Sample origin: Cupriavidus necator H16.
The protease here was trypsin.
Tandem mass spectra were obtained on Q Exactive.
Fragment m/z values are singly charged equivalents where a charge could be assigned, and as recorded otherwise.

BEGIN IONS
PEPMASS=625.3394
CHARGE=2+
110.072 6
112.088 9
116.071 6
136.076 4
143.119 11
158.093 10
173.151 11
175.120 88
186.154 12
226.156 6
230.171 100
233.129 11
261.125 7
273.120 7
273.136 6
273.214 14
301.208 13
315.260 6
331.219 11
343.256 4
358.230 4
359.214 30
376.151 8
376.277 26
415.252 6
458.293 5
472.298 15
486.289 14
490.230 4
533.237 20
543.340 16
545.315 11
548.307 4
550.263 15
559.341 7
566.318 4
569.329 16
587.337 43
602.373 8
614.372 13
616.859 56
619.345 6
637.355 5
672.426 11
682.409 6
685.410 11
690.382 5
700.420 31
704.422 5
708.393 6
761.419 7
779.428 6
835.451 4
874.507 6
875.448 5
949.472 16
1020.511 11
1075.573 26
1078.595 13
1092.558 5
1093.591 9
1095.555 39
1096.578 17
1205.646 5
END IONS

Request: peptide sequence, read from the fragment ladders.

Neutral precursor mass: 1248.664 Da, from m/z 625.3394 at charge 2+.

Here is the y series, read from the C-terminus and starting from water plus a proton (19.018):
y1 175.120: +156.102 = R
y? 550.263: +375.143 = an unread stretch
y? 949.472: +399.209 = an unread stretch
From the end of the y ladder to the whole peptide (MH+): 300.20 = A with the terminal +229.16

We read the b series from the N-terminus, starting from a proton (1.007):
b1 301.208: +300.201 = A with the terminal +229.16
b2 358.230: +57.022 = G
b3 415.252: +57.022 = G
b4 486.289: +71.037 = A
b5 587.337: +101.048 = T
b6 700.420: +113.083 = L/I
b? 1075.573: +375.153 = an unread stretch
Remaining mass between the last b ion and MH+ - H2O: 156.09 = R

Putting the steps together: (+229.16)-AGGATL<gap 375.153>R. This is not a full sequence. Read L as L or I.

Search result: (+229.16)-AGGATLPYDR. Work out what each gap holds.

Gap 375.153 -> PYD (375.143)
Its calculated mass is 1248.667 Da, and the precursor gives 1248.664.

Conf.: confident
Peak identities: 112.09 [immonium R-NH3] | 136.08 [immonium Y] | 158.09 [y1-NH3] | 175.12 [y1] | 230.17 [tag ion] | 273.12 [y2-NH3] | 273.21 [a1] | 301.21 [b1] | 358.23 [b2] | 376.15 [int PYD] | 415.25 [b3] | 458.29 [a4] | 486.29 [b4] | 533.24 [y4-NH3] | 550.26 [y4] | 559.34 [a5] | 569.33 [b5-H2O] | 587.34 [b5] | 672.43 [a6] | 682.41 [b6-H2O] | 700.42 [b6] | 949.47 [y9] | 1075.57 [b9]